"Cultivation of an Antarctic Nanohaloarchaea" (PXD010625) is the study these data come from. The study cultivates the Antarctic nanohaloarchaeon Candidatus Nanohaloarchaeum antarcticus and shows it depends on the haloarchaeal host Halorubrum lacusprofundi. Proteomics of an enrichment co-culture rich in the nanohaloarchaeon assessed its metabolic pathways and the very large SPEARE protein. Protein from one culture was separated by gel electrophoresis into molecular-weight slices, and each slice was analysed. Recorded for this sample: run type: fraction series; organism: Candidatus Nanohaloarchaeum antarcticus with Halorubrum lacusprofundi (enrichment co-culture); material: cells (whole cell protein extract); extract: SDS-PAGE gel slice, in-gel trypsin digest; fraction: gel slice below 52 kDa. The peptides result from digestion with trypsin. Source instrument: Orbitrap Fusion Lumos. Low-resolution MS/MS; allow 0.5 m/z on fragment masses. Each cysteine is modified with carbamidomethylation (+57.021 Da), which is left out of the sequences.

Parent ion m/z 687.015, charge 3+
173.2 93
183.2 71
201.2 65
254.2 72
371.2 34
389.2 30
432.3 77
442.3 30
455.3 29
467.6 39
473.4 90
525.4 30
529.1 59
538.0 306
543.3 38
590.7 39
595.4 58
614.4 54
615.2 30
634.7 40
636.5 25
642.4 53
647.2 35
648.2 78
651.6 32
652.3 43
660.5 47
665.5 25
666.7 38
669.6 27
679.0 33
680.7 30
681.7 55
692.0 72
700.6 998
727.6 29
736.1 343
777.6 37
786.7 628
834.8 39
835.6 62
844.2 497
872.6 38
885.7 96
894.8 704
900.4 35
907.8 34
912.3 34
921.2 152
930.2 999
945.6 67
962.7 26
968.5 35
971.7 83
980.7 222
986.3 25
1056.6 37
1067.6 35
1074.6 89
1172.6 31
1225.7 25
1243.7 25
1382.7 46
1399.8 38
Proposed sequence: VTATDTAPIDEPVTTDTRR (firm)
PTMs: none
Formula: C85H143N25O34
Calculated mass: 2058.0229 Da
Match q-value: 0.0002
Order not shown by the fragments: P8-I9, P12-D16, T17-R19
Explained peaks: [(173.2, "a(2)"), (183.2, "b(2)-H2O"), (201.2, "b(2)"), (254.2, "b(3)-H2O"), (432.3, "y(3)"), (473.4, "y(8)++"), (538.0, "y(9)++"), (595.4, "y(10)++"), (642.4, "b(7)-H2O"), (700.6, "y(12)++"), (736.1, "y(13)++"), (786.7, "y(14)++"), (844.2, "y(15)++"), (885.7, "y(16)-H2O++"), (894.8, "y(16)++"), (921.2, "y(17)-H2O++"), (930.2, "y(17)++"), (945.6, "y(8)"), (971.7, "y(18)-H2O++"), (980.7, "y(18)++"), (1056.6, "y(9)-H2O"), (1074.6, "y(9)"), (1172.6, "y(10)-NH3"), (1382.7, "y(12)-NH3"), (1399.8, "y(12)")]